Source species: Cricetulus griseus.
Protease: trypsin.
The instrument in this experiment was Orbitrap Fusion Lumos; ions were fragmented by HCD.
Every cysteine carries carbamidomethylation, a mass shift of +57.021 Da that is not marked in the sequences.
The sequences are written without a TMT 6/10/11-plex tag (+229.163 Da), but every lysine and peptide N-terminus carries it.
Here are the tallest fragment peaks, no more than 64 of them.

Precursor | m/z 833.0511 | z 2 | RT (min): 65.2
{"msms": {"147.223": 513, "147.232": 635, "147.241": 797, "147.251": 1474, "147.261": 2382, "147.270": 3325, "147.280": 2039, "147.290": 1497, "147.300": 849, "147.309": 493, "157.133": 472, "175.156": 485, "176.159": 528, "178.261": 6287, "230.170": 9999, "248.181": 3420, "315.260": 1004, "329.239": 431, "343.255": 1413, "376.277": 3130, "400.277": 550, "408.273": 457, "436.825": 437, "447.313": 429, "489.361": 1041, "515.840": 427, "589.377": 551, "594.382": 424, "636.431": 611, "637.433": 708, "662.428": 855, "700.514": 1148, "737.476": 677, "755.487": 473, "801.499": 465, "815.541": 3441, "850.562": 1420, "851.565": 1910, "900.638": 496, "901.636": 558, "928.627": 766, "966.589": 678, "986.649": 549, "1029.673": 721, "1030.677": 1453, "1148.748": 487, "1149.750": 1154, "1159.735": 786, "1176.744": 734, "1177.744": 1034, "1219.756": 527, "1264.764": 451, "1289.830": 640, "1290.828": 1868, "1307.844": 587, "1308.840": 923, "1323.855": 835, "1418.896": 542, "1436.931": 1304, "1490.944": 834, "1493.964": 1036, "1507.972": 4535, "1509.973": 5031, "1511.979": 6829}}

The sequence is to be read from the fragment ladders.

Neutral mass 1664.088 Da (precursor m/z 833.0511, 2+).

y ions, from the C-terminus, starting at water plus a proton (19.018):
y1 376.277: +357.259 = K(+229.16)
y2 489.361: +113.084 = L/I
y3 636.431: +147.070 = F
y4 737.476: +101.045 = T
y5 850.562: +113.086 = L/I
Gap between the last y ion and the whole peptide (MH+): 814.53 = a gap of unknown composition

b series (read from the N-terminus; start 1.007, a proton):
b1 343.255: +342.248 = L/I with the terminal +229.16
b2 700.514: +357.259 = K(+229.16)
b3 815.541: +115.027 = D
b4 928.627: +113.086 = L/I
b5 1029.673: +101.046 = T
b6 1176.744: +147.071 = F
b7 1289.830: +113.086 = L/I
The whole peptide (MH+ - H2O) lies 357.25 above the last b ion, matching K(+229.16)

Peptide matched to the spectrum: LKDLTFLK, computed mass 1664.085 Da. The masses do not tell L from I, so that choice is not read from the ladders.

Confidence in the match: 0.99
Annotated peaks:
376.277	y1
489.361	y2
636.431	y3
737.476	y4
850.562	y5
343.255	b1
700.514	b2
815.541	b3
928.627	b4
1029.673	b5
1176.744	b6
1289.830	b7
315.260	a1
1148.748	a6
230.170	intact tag
1177.744	b6 isotope